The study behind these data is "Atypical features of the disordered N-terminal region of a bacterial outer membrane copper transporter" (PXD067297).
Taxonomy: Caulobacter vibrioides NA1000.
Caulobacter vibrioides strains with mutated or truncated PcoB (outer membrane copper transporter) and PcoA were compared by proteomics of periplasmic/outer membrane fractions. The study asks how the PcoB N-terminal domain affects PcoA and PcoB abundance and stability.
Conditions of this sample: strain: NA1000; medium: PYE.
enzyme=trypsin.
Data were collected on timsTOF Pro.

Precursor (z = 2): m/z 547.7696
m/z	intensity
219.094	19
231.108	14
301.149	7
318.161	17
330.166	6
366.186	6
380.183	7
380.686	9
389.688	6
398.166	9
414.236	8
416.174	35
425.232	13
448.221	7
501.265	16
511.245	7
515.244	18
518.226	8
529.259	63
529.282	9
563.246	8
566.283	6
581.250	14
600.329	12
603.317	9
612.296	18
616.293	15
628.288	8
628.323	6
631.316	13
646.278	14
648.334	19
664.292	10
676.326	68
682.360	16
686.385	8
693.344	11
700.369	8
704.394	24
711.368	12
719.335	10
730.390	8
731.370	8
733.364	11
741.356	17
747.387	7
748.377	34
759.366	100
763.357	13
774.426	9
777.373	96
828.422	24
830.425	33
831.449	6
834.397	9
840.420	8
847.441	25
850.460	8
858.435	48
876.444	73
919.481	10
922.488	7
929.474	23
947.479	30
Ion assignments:
219.094  y2 +AE
318.161  y3 +V
566.283  y5 +FT
922.488  y8 +KDI
301.149  b3 +GDK
416.174  b4 +D
529.259  b5 +I
676.326  b6 +F
777.373  b7 +T
876.444  b8 +V
947.479  b9 +A
398.166  b4-H2O
511.245  b5-H2O
759.366  b7-H2O
380.183  b7-H2O++
858.435  b8-H2O
929.474  b9-H2O
501.265  a5
648.334  a6
919.481  a9
Proposed peptide: GDKDIFTVAE
Posterior probability: 99%
Modified residues: none | Formula: C48H75N11O18 | Theoretical neutral mass: 1093.5292 Da | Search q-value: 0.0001 | Protein: Tryptophan synthase beta chain (trpB, P12290) | Protein's organism: Caulobacter vibrioides | Measured neutral mass: 1093.525 Da | Cleavage: one end was not made by the enzyme | Residues the ladder does not order: G1-D2